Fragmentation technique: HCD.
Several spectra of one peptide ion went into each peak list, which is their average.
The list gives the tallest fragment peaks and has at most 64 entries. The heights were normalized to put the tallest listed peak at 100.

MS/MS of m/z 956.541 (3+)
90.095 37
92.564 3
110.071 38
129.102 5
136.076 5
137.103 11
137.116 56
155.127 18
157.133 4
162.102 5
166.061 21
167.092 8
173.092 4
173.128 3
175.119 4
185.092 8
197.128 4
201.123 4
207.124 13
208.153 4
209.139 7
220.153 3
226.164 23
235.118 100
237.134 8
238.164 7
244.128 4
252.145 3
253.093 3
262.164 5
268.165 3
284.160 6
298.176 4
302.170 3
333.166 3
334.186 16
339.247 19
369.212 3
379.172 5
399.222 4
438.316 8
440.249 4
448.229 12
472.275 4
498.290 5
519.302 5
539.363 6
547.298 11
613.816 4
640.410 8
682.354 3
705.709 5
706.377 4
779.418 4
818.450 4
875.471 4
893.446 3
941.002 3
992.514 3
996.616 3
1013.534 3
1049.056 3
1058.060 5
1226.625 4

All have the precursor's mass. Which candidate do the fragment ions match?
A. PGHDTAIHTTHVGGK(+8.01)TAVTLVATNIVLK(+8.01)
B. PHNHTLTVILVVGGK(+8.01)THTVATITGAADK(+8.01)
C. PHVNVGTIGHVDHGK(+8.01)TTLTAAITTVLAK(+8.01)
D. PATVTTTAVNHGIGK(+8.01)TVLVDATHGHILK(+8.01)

Final answer: C, PHVNVGTIGHVDHGK(+8.01)TTLTAAITTVLAK(+8.01). Count of matched b and y ions: 1 for A, 3 for B, 16 for C and 5 for D.

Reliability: 99%
Interpreted peaks: 155.127: y1+ | 226.164: y2+ | 339.247: y3+ | 438.316: y4+ | 539.363: y5+ | 640.410: y6+ | 996.616: y10+ | 235.118: b2+ | 334.186: b3+ | 448.229: b4+ | 547.298: b5+ | 818.450: b8+ | 875.471: b9+ | 1226.625: b12+ | 613.816: b12++ | 1058.060: b21++ | 137.116: y1-H2O+ | 208.153: y2-H2O+ | 209.139: y2-NH3+ | 1013.534: b20-H2O++ | 1049.056: b21-H2O++ | 207.124: a2+ | 519.302: a5+ | 173.092: int(TA) | 173.128: int(TV-CO) | 201.123: int(TV) | 220.153: int(K(+8.01)T-H2O) | 237.134: int(HV) | 238.164: int(K(+8.01)T) | 244.128: int(TAA) | 253.093: int(DH) | 284.160: int(TTV-H2O) | 302.170: int(TTV) | 110.071: Imm-H